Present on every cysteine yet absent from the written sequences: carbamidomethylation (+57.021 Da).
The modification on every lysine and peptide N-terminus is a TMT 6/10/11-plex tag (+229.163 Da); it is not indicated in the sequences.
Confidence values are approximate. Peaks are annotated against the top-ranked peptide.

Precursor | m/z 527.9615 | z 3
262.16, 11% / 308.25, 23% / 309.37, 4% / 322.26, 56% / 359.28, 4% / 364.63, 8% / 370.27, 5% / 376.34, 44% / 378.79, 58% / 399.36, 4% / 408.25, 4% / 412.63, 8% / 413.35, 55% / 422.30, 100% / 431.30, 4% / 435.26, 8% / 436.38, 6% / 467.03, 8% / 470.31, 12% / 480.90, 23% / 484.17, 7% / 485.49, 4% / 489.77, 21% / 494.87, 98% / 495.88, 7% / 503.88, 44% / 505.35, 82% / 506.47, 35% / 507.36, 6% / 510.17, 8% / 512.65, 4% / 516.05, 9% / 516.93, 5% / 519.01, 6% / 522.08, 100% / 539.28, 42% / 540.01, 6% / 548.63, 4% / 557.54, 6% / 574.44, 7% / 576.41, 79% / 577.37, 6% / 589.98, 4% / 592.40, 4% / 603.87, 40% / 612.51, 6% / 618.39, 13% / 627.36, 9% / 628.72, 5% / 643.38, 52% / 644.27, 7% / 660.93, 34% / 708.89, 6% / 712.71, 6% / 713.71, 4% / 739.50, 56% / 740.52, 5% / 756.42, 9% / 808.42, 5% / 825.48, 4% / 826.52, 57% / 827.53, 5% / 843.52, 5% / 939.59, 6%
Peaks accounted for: 422.30 (b5²⁺); 522.08 (p-H2O³⁺); 494.87 (b6-H2O²⁺); 505.35 (y2); 576.41 (y3); 378.79 (b4²⁺); 826.52 (y5); 322.26 (b3²⁺); 739.50 (y4); 643.38 (b3); 503.88 (b6²⁺); 376.34 (y1); 539.28 (b7²⁺ or y7²⁺); 603.87 (b8²⁺); 506.47 (y2 13C); 470.31 (y6²⁺); 756.42 (b4); 644.27 (b3 13C); 612.51 (y8²⁺); 577.37 (y3 13C); 939.59 (y6); 827.53 (y5 13C); 740.52 (y4 13C); 843.52 (b5); 825.48 (b5-H2O)
What it could be: {"EFHLSYAEK": 0.99}
Error: +1.4 ppm
Intensity explained: 73%
Taxon: Homo sapiens
Observed mass: 1580.863 Da

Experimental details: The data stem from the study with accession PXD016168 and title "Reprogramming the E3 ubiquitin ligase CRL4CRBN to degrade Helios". Origin (species): Homo sapiens. The sample: run type: fraction series; strain: Jurkat; material: cells; health: T-cell acute lymphoblastic leukemia cell line; time: 4 hours; tmt channels: vehicle (DMSO) x3, ALV1 1 µM, ALV2 1 µM; fraction: 10. enzyme=trypsin. Note that the data were acquired on Orbitrap Fusion Lumos with CID fragmentation. Fragment m/z values are accurate only to about 0.5.